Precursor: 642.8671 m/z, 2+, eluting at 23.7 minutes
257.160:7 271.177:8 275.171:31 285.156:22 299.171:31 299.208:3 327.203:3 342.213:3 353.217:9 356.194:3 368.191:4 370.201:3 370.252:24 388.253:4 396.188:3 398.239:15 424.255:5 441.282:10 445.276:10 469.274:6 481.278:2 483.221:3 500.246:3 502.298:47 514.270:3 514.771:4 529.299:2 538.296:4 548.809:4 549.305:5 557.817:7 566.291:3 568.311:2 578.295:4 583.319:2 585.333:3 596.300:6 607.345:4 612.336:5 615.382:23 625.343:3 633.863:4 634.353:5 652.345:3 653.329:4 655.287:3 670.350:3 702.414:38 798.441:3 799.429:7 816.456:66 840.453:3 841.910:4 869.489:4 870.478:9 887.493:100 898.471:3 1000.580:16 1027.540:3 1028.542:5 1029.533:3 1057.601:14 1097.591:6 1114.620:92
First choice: AVGGLANSIGGIAGK [0.99]
Formula: C55H97N17O18
Explained intensity: 82%
Cleavages seen: 12 of 14
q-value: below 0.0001
Protein match: Uncharacterized protein (MXAN_4835, Q1D2X7)
Protein positions: 57-71
Species: Myxococcus xanthus
Observed mass: 1283.720 Da
Annotation: y3-H2O 257.16, y3 275.17, b4 285.16, int(LAN) 299.17, int(VGGL) 327.20, int(GLAN) 356.19, y4 388.25, b5 398.24, a6 441.28, y5 445.28, b6 469.27, y6 502.30, y12^2 529.30, y13-H2O^2 548.81, y13-NH3^2 549.31, y13^2 557.82, b7-NH3 566.29, b7 583.32, y14^2 607.35, y7 615.38, p-H2O^2 633.86, p-NH3^2 634.35, b8-H2O 652.35, b8-NH3 653.33, b8 670.35, y8 702.41, y9-H2O 798.44, y9-NH3 799.43, y9 816.46, b10 840.45, y10-H2O 869.49, y10 887.49, y11 1000.58, y12 1057.60, y13-NH3 1097.59, y13 1114.62

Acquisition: The sample was taken from Myxococcus xanthus DK 1622. Sample conditions: strain: DK1622 background; material: cells. The digesting enzyme was trypsin. Recorded with HCD fragmentation (instrument: Orbitrap Exploris 480).